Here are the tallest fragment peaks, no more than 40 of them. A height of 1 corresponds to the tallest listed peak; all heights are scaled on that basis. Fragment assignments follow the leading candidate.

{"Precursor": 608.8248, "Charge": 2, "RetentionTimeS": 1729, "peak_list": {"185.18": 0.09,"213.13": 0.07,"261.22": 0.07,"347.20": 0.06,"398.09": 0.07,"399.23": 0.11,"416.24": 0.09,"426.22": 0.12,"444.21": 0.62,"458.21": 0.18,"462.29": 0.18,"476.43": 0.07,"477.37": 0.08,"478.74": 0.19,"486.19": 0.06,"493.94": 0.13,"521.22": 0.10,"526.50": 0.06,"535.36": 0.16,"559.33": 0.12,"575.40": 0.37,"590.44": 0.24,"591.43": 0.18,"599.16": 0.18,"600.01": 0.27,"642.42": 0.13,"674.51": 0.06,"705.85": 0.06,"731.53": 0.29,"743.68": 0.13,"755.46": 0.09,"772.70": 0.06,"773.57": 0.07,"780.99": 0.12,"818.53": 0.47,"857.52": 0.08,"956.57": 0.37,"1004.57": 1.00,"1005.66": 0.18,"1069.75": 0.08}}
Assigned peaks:
185.18 → a2
213.13 → b2
347.20 → y3
399.23 → b4
444.21 → y4-18
462.29 → y4
486.19 → b5
493.94 → y10-18^2
559.33 → y11^2
575.40 → y5
600.01 → parent-18^2
642.42 → b7
674.51 → y6
731.53 → y7
755.46 → b8
818.53 → y8
1004.57 → y10
1005.66 → y10 M+1
Ranked matches: {"VIGQ(deam)SGVLDTAR": "firm, 98%"}
Explained intensity: 61%
Backbone bonds with an ion: 8 of 11
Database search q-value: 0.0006
Protein match: Malate dehydrogenase (mdh, P49814)
Location: 145-156
Order taken from the database: G3-Q4, T10-R12

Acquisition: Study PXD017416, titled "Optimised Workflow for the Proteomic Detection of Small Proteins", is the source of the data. This sample is of Bacillus subtilis subsp. subtilis str. 168 origin. Sample conditions: strain: 168 trp+; material: cells (intracellular proteins); extract: Arg-C digest; method: LTQ Orbitrap Elite, CID. Fragmentation = CID. Expect fragment mass errors of up to 0.5 m/z.